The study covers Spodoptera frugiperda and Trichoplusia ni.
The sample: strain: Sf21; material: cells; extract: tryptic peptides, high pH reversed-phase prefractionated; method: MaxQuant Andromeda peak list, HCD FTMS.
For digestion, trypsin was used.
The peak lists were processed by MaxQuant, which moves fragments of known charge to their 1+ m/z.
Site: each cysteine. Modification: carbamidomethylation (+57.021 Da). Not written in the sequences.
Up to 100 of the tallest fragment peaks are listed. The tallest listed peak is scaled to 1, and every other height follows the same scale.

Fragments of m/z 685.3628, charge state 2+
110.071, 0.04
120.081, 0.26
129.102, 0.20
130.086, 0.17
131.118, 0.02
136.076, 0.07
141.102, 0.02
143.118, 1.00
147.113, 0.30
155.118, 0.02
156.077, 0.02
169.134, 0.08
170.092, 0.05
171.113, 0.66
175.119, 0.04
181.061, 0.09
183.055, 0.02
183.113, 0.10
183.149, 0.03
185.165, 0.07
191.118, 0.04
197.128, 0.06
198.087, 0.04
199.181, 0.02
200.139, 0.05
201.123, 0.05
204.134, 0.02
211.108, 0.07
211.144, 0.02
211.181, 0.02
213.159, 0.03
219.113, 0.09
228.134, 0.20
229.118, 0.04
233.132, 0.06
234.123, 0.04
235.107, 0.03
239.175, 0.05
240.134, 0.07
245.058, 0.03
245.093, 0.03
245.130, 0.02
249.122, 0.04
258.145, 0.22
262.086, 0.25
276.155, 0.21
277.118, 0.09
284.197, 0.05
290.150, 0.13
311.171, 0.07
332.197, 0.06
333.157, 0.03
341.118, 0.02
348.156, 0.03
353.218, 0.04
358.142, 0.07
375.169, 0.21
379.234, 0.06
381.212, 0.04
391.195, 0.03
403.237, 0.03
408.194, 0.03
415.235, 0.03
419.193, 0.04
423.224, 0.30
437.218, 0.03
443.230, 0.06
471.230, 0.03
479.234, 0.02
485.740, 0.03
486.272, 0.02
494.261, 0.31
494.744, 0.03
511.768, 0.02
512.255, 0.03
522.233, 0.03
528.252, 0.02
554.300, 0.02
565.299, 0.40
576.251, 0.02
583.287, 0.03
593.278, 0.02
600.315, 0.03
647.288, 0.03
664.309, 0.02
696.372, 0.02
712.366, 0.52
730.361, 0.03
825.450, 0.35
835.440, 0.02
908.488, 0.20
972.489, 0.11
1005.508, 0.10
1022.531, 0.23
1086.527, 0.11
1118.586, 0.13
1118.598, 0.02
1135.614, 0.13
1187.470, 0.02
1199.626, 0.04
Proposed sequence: AVLNM[+15.9949]LFAAFEK
Certainty: 0.99
Mods: oxidation on M5
Formula: C64H100N14O17S
Calculated monoisotopic mass: 1368.7112 Da
Mass error: -0.1 ppm
Bonds covered: 10 of 11
Measured neutral mass: 1368.711 Da
Termini: one end was not made by the enzyme
Stretches of unproven order: A1-V2
Peak assignments: 120.081 imm(F); 129.102 y1-H2O+; 130.086 y1-NH3+; 143.118 a2+; 147.113 y1+; 171.113 b2+; 185.165 internal-VL-CO; 191.118 internal-FA-CO; 200.139 internal-LN-CO; 213.159 internal-VL; 219.113 internal-FA; 228.134 internal-LN; 249.122 internal-FE-CO; 258.145 y2-H2O+; 262.086 internal-NM[+15.9949]; 276.155 y2+; 277.118 internal-FE; 284.197 b3+; 290.150 internal-FAA; 332.197 internal-LFA; 348.156 internal-AFE; 375.169 internal-LNM[+15.9949]; 381.212 b4-NH3+; 403.237 internal-LFAA; 408.194 internal-M[+15.9949]LF; 419.193 internal-AAFE; 423.224 y3+; 437.218 internal-FAAF; 479.234 internal-M[+15.9949]LFA; 494.261 y4+; 528.252 b5-NH3+; 565.299 y5+; 600.315 y10++; 712.366 y6+; 825.450 y7+; 908.488 y8-CH4SO+; 972.489 y8+; 1022.531 y9-CH4SO+; 1086.527 y9+; 1135.614 y10-CH4SO+